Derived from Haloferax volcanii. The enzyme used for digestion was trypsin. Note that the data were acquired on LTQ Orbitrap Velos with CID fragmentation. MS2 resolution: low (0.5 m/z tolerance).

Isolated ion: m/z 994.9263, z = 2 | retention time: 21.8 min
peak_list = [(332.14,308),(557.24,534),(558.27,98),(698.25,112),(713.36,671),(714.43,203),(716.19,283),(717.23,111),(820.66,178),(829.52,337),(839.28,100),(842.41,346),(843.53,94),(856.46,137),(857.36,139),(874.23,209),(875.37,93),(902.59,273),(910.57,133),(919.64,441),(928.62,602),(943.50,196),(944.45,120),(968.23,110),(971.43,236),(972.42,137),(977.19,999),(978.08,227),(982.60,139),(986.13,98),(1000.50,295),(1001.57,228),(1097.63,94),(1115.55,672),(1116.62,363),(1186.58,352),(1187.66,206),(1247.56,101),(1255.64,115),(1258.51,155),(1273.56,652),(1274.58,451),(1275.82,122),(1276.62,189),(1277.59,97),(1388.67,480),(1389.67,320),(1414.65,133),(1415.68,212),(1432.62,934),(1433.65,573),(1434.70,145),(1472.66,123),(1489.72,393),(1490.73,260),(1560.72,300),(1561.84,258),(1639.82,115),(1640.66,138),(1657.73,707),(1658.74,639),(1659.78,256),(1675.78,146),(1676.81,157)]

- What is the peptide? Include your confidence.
  ANGADATDSADGTERPQPTD
Assignment confidence: near certain, 99%

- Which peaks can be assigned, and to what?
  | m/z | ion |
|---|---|
| 332.14 | y3 |
| 557.24 | y5 |
| 558.27 | y5 iso1 |
| 698.25 | b8-H2O |
| 713.36 | y6 |
| 714.43 | y6 iso1 |
| 716.19 | b8 |
| 717.23 | b8 iso1 |
| 829.52 | b17++ or y16-H2O++ |
| 842.41 | y7 |
| 843.53 | y7 iso1 |
| 856.46 | b10-H2O |
| 857.36 | b10-NH3 |
| 874.23 | b10 or y17++ |
| 902.59 | y18++ |
| 928.62 | b19++ |
| 943.50 | y8 |
| 944.45 | y8 iso1 |
| 971.43 | b11-H2O |
| 986.13 | p-H2O++ |
| 1000.50 | y9 |
| 1001.57 | y9 iso1 |
| 1115.55 | y10 |
| 1116.62 | y10 iso1 |
| 1186.58 | y11 |
| 1187.66 | y11 iso1 |
| 1255.64 | y12-H2O |
| 1258.51 | b14-H2O |
| 1273.56 | y12 |
| 1274.58 | y12 iso1 |
| 1276.62 | b14 |
| 1277.59 | b14 iso1 |
| 1388.67 | y13 |
| 1389.67 | y13 iso1 |
| 1414.65 | b15-H2O |
| 1415.68 | b15-NH3 |
| 1432.62 | b15 |
| 1433.65 | b15 iso1 |
| 1472.66 | y14-NH3 |
| 1489.72 | y14 |
| 1490.73 | y14 iso1 |
| 1560.72 | y15 |
| 1561.84 | y15 iso1 |
| 1639.82 | b17-H2O |
| 1640.66 | b17-NH3 |
| 1657.73 | b17 |
| 1658.74 | b17 iso1 |
| 1675.78 | y16 |
| 1676.81 | y16 iso1 |

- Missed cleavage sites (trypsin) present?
  No missed sites.

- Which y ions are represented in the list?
  y3, y5, y6, y7, y8, y9, y10, y11, y12, y13, y14, y15, y16 and y18.

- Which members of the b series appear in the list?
  b8, b14, b15, b17 and b19.